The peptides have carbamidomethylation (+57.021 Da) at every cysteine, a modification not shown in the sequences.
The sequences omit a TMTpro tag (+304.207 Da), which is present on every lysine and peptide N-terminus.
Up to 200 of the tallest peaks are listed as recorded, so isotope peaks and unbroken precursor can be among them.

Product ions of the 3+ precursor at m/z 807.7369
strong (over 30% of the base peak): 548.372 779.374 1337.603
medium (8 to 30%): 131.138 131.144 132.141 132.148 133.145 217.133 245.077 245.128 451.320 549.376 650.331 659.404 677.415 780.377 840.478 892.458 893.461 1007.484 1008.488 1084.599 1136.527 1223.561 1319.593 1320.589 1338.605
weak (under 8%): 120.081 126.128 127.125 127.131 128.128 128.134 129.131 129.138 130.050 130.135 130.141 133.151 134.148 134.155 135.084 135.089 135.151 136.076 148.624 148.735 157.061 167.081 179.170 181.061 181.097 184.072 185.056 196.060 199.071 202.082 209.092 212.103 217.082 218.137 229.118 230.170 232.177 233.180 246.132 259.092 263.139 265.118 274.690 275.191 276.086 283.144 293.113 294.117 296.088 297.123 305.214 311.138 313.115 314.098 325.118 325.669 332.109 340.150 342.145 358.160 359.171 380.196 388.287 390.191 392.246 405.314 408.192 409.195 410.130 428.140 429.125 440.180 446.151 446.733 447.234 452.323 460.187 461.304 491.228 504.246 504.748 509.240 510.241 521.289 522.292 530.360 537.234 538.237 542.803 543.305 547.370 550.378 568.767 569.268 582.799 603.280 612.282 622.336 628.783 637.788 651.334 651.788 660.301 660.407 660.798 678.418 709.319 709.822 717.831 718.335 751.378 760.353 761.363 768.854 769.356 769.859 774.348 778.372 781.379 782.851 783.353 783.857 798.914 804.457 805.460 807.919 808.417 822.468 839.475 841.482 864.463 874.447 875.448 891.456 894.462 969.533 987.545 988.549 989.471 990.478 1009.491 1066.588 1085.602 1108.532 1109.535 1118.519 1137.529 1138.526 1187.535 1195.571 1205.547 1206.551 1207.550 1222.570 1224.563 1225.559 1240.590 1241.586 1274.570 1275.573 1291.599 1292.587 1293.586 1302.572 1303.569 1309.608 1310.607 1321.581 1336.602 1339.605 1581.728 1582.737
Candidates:
1) SEEELDESNPFYEPK - 99%
Modified residues: only the fixed ones
Calculated monoisotopic mass: 2420.1880 Da
Error: +0.3 ppm
Species: Mus musculus
Precursor neutral mass: 2420.189 Da
Residues whose order the peaks leave open: none
Ions assigned: 120.081 [imm F] | 126.128 [reporter ion] | 127.125 [reporter ion] | 127.131 [reporter ion] | 128.128 [reporter ion] | 128.134 [reporter ion] | 129.131 [reporter ion] | 129.138 [reporter ion] | 130.135 [reporter ion] | 130.141 [reporter ion] | 131.138 [reporter ion] | 131.144 [reporter ion] | 132.141 [reporter ion] | 132.148 [reporter ion] | 133.145 [reporter ion] | 133.151 [reporter ion] | 134.148 [reporter ion] | 134.155 [reporter ion] | 135.151 [reporter ion] | 136.076 [imm Y] | 184.072 [int SN-H2O] | 199.071 [int ES-H2O] | 202.082 [int SN] | 212.103 [int NP] | 217.082 [int ES] | 217.133 [int PF-CO] | 218.137 [int PF-CO M+1] | 229.118 [int LD] | 245.077 [int DE] | 245.128 [int PF] | 246.132 [int PF M+1] | 259.092 [int EE] | 265.118 [int YE-CO] | 274.690 [y2++] | 275.191 [y2++ M+1] | 283.144 [int FY-CO] | 293.113 [int YE] | 294.117 [int YE M+1] | 305.214 [tag ion] | 311.138 [int FY] | 314.098 [int DES-H2O] | 332.109 [int DES] | 340.150 [int ELD-H2O] | 358.160 [int ELD] | 359.171 [int NPF] | 392.246 [b1] | 408.192 [int PFY] | 409.195 [int PFY M+1] | 440.180 [int FYE] | 446.151 [int DESN] | 451.320 [y1] | 452.323 [y1 M+1] | 521.289 [b2] | 522.292 [b2 M+1] | 530.360 [y2-H2O] | 537.234 [int PFYE] | 538.237 [int PFYE M+1] | 542.803 [y6++] | 543.305 [y6++ M+1] | 548.372 [y2] | 549.376 [y2 M+1] | 550.378 [y2 M+2] | 622.336 [a3] | 650.331 [b3] | 651.334 [b3 M+1] | 659.404 [y3-H2O] | 660.407 [y3-H2O M+1] | 677.415 [y3] | 678.418 [y3 M+1] | 751.378 [a4] | 761.363 [b4-H2O] | 779.374 [b4] | 780.377 [b4 M+1] | 781.379 [b4 M+2] | 822.468 [y4-H2O] | 840.478 [y4] | 841.482 [y4 M+1] | 864.463 [a5] | 874.447 [b5-H2O] | 875.448 [b5-H2O M+1] | 892.458 [b5] | 893.461 [b5 M+1] | 894.462 [b5 M+2] | 969.533 [y5-H2O] | 987.545 [y5] | 988.549 [y5 M+1] | 989.471 [b6-H2O] | 990.478 [b6-H2O M+1] | 1007.484 [b6] | 1008.488 [b6 M+1] | 1009.491 [b6 M+2] | 1066.588 [y6-H2O] | 1084.599 [y6] | 1085.602 [y6 M+1] | 1108.532 [a7] | 1109.535 [a7 M+1] | 1118.519 [b7-H2O] | 1136.527 [b7] | 1137.529 [b7 M+1] | 1138.526 [b7 M+2] | 1195.571 [a8] | 1205.547 [b8-H2O] | 1206.551 [b8-H2O M+1] | 1207.550 [b8-H2O M+2] | 1223.561 [b8] | 1224.563 [b8 M+1] | 1225.559 [b8 M+2] | 1309.608 [a9] | 1310.607 [a9 M+1] | 1319.593 [b9-H2O] | 1320.589 [b9-H2O M+1] | 1321.581 [b9-H2O M+2] | 1337.603 [b9] | 1338.605 [b9 M+1] | 1339.605 [b9 M+2] | 1581.728 [b11] | 1582.737 [b11 M+1]

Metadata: The sample was taken from Mus musculus. Experimental condition: extract: streptavidin-enriched biotinylated proteins; fraction: fraction 2. enzyme=trypsin. The method of fragmentation was HCD.